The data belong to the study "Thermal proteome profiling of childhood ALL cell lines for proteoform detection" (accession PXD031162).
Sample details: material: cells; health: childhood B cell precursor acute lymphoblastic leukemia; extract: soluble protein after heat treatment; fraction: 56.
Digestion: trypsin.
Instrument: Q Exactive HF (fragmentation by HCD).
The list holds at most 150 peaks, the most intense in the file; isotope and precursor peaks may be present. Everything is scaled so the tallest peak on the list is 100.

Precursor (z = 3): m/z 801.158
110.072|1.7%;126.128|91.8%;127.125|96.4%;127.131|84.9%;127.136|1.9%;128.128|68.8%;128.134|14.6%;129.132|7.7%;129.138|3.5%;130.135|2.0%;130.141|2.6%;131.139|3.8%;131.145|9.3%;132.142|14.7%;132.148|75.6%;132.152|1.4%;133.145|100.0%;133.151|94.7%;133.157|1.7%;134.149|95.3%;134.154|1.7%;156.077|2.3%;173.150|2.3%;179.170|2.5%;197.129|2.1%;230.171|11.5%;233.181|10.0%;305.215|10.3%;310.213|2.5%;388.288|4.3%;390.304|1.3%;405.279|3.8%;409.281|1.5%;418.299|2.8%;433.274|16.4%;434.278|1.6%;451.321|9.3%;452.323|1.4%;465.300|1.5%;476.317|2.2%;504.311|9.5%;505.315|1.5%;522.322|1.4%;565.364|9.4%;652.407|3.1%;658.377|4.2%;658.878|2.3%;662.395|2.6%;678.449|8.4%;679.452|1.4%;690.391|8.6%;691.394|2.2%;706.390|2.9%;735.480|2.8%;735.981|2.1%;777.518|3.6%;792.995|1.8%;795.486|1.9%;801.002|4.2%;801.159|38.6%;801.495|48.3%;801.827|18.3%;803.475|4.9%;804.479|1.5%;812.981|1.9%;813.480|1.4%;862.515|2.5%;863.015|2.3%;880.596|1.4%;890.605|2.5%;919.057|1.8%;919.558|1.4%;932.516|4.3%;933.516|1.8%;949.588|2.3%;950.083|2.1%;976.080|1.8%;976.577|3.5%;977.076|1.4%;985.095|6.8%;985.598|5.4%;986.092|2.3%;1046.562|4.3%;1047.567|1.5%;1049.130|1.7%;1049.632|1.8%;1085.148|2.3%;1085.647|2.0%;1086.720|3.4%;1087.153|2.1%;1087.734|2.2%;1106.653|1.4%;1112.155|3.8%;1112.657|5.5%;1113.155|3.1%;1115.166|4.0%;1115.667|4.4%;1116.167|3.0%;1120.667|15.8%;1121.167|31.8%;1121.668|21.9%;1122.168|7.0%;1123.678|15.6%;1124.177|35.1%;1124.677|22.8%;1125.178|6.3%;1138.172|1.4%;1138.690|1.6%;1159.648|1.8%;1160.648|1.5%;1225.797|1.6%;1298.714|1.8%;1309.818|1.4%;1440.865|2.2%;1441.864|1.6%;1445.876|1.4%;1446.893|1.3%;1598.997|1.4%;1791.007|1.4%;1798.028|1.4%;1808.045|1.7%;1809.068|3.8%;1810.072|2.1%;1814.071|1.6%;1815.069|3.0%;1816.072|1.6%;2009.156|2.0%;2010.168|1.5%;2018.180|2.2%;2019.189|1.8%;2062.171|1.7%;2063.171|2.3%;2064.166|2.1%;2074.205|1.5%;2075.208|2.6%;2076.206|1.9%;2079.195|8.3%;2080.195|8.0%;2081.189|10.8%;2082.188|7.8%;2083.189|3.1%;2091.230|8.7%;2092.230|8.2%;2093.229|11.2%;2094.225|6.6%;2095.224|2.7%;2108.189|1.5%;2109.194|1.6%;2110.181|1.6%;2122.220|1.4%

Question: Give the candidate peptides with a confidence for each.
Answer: [+304.2071]-QAWLENIRPVLVINK[+304.2071] (very strong, 99%)

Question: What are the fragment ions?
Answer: y1 = 451.32, y2 = 565.36, y3 = 678.45, y4 = 777.52, y5 = 890.61, y7 = 1086.72, y10^2+ = 735.48, y11 = 1599.00, y13^2+ = 949.59, y14^2+ = 985.10, b1 = 433.27, b2 = 504.31, b3 = 690.39, b4 = 803.48, b5 = 932.52, b6 = 1046.56, b7 = 1159.65, b8^2+ = 658.38, b11^2+ = 812.98, b12^2+ = 862.52, b13^2+ = 919.06, b14^2+ = 976.08, y8-NH3 = 1225.80, b8-NH3 = 1298.71, a1 = 405.28, a2 = 476.32, a3 = 662.40, parent-NH3^3+ = 795.49, parent^3+ = 801.16, internal-PVL = 310.21, internal-PVLV = 409.28, intact tag = 305.22, reporter ion = 126.13, reporter ion = 127.13, reporter ion = 127.13, reporter ion = 127.14, reporter ion = 128.13, reporter ion = 128.13, reporter ion = 129.13, reporter ion = 129.14, reporter ion = 130.14, reporter ion = 130.14, reporter ion = 131.14, reporter ion = 131.15, reporter ion = 132.14, reporter ion = 132.15, reporter ion = 132.15, reporter ion = 133.15, reporter ion = 133.15, reporter ion = 133.16, reporter ion = 134.15, reporter ion = 134.15, b1 isotope = 434.28, y1 isotope = 452.32, b2 isotope = 505.32, b8^2+ isotope = 658.88, y3 isotope = 679.45, b3 isotope = 691.39, y10^2+ isotope = 735.98, parent^3+ isotope = 801.50, parent^3+ 2nd isotope = 801.83, b4 isotope = 804.48, b11^2+ isotope = 813.48, b12^2+ isotope = 863.02, b13^2+ isotope = 919.56, b5 isotope = 933.52, y13^2+ isotope = 950.08, b14^2+ isotope = 976.58, b14^2+ 2nd isotope = 977.08, y14^2+ isotope = 985.60, y14^2+ 2nd isotope = 986.09, b6 isotope = 1047.57, b7 isotope = 1160.65

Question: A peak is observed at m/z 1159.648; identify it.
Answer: You are looking at b7 at m/z 1159.648, which corresponds to the first 7 residues (QAWLENI), charge 1+.